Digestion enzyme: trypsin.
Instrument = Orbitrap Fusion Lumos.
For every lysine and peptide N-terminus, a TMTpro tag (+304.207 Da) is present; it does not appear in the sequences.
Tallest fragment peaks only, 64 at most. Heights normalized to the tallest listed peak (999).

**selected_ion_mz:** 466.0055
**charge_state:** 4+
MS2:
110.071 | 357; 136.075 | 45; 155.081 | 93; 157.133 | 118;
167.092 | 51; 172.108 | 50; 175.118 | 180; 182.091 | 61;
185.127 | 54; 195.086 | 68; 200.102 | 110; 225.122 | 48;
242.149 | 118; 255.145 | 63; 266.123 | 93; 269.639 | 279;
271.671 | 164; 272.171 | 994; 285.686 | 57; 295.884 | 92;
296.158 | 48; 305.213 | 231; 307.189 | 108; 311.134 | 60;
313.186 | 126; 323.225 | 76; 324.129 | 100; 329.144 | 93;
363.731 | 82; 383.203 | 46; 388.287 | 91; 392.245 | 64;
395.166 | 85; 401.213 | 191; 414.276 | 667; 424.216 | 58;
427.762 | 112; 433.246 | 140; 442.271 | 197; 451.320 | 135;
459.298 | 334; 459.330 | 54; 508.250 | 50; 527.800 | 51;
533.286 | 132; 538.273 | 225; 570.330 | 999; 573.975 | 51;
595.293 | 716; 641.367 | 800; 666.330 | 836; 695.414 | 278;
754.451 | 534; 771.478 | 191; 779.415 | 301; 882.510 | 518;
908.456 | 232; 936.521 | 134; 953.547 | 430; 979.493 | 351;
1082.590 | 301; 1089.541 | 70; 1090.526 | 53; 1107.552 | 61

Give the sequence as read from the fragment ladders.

Converting the precursor at m/z 466.0055 (4+) to neutral mass gives 1859.993 Da.

The y ladder begins at 19.018 (water plus a proton) and is read from the C-terminus:
y1 175.118: +156.100 = R
y2 272.171: +97.053 = P
y3 401.213: +129.042 = E
y4 538.273: +137.060 = H
y5 595.293: +57.020 = G
y6 666.330: +71.037 = A
y7 779.415: +113.085 = L/I
y8 908.456: +129.041 = E
y9 979.493: +71.037 = A
y10 1107.552: +128.059 = Q
Gap from the last y ion to MH+: 753.45 = a stretch of undetermined residues

b series, reading in from the N-terminus, initial value a proton (1.007):
b1 442.271: +441.264 = H with the terminal +304.21
b2 570.330: +128.059 = Q
b3 641.367: +71.037 = A
b4 754.451: +113.084 = L/I
b5 882.510: +128.059 = Q
b6 953.547: +71.037 = A
b7 1082.590: +129.043 = E

The matched peptide is HQALQAEIAGHEPR, calculated mass 1859.993 Da. Telling L from I takes more than these masses.

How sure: secure
Explained peaks: 110.071 = imm H, 157.133 = int(AL-CO), 167.092 = int(GH-CO), 172.108 = int(QA-CO), 175.118 = y1, 185.127 = int(AL), 195.086 = int(GH), 200.102 = int(QA), 242.149 = int(LQ), 255.145 = y2-NH3, 266.123 = int(AGH), 269.639 = y4^2+, 272.171 = y2, 305.213 = intact tag, 311.134 = int(QAE-H2O), 313.186 = int(QAL), 324.129 = int(GHE), 329.144 = int(QAE), 383.203 = y3-H2O, 395.166 = int(AGHE), 401.213 = y3, 414.276 = a1, 433.246 = b5-NH3^2+, 442.271 = b1, 533.286 = b7-NH3^2+, 538.273 = y4, 570.330 = b2, 595.293 = y5, 641.367 = b3, 666.330 = y6, 754.451 = b4, 779.415 = y7, 882.510 = b5, 908.456 = y8, 936.521 = b6-NH3, 953.547 = b6, 979.493 = y9, 1082.590 = b7, 1089.541 = y10-H2O, 1090.526 = y10-NH3, 1107.552 = y10